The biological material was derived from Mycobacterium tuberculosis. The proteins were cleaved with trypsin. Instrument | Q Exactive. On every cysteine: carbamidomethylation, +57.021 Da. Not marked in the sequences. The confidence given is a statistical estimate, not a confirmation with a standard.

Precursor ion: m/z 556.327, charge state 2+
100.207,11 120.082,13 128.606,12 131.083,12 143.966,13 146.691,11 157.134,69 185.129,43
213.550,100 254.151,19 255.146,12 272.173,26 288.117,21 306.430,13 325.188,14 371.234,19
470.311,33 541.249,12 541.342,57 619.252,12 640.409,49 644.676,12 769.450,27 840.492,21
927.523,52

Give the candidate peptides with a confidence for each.
1. ALSAEVAVVPR [99%]

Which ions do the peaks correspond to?
y2 272.173, y3 371.234, y4 470.311, y5 541.342, y6 640.409, y7 769.450, y9 927.523, b2 185.129, b9 840.492, y2-NH3 255.146, b3-H2O 254.151, b4-H2O 325.188, a2 157.134, SAE internal 288.117

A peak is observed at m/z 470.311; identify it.
m/z: 470.311 | Ion: y4 | Description: the last 4 residues (VVPR), charge 1+

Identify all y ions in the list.
y2, y3, y4, y5, y6, y7 and y9.